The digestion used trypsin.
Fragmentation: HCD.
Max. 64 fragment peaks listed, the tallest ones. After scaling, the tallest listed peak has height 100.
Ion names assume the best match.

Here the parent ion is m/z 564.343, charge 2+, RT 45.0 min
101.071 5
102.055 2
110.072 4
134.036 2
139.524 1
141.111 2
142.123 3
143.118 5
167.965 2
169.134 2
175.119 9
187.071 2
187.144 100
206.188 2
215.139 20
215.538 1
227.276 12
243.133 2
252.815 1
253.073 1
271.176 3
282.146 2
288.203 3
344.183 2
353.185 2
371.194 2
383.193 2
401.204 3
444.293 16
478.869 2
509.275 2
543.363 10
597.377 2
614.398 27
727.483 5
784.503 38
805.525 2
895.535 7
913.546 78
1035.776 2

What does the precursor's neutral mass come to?
Evaluating 2 × (m/z − 1.00728) gives 1126.671 Da.

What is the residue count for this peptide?
11 residues in total.

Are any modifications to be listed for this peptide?
No modifications to list.

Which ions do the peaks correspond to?
102.055 = imm. E, 175.119 = y1, 187.071 = int. EG, 187.144 = a2, 215.139 = b2, 243.133 = int. IE, 271.176 = y2-NH3, 288.203 = y2, 344.183 = b3, 371.194 = int. EGLA, 383.193 = b4-H2O, 401.204 = b4, 444.293 = y4, 543.363 = y5, 597.377 = y6-NH3, 614.398 = y6, 727.483 = y7, 784.503 = y8, 895.535 = y9-H2O, 913.546 = y9

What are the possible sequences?
TIEGLAVGVIR
ID confidence: 99%
Alternatives: -